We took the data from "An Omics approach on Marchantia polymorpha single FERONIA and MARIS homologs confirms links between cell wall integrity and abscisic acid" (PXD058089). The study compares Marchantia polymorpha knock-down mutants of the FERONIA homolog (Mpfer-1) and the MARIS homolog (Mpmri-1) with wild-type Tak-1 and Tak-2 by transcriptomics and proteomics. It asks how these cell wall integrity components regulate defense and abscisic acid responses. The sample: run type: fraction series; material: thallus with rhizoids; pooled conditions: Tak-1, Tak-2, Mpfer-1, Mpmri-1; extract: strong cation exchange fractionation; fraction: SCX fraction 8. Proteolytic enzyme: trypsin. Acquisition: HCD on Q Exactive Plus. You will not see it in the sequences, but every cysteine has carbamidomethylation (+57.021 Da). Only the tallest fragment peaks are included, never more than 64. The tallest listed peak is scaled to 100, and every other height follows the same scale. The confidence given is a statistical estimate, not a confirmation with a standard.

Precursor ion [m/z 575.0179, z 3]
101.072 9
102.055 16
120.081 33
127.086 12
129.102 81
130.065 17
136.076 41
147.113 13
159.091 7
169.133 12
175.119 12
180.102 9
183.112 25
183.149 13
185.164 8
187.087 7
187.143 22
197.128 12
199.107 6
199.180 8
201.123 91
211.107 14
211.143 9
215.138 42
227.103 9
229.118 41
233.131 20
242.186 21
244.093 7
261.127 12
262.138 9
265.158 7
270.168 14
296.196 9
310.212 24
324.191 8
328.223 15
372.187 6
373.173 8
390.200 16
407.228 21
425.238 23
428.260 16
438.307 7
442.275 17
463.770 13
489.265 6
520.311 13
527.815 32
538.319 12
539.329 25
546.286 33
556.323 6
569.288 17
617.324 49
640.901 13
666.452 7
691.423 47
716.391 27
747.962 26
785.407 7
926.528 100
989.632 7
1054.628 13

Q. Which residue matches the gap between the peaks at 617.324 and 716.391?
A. Subtraction gives 99.067, which matches the residue mass of valine (V) (99.068).

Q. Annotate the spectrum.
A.
147.113,y1
262.138,y2
390.200,y3
489.265,y4
546.286,y5
617.324,y6
716.391,y7
926.528,y9
463.770,y9^2
1054.628,y10
527.815,y10^2
640.901,y12^2
691.423,y13^2
747.962,y14^2
229.118,b2
129.102,y1-18
372.187,y3-18
373.173,y3-17
187.087,y3-17^2
211.107,b2-18
324.191,b3-18
425.238,b4-18
538.319,b5-18
989.632,b9-18
102.055,a1
201.123,a2
183.149,int(PI-28)
187.143,int(IT-28)
197.128,int(IT-18)
211.143,int(PI)
215.138,int(IT)
242.186,int(IK)
244.093,int(QD)
310.212,int(PIV)
328.223,int(ITL)
438.307,int(KPIV)
101.072,imm(Q)

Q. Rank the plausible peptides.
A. EVITLIKPIVAGVQDK
Assignment confidence: 99%

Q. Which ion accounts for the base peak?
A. m/z 926.528 is due to y9, that is, the last 9 residues (PIVAGVQDK), charge 1+.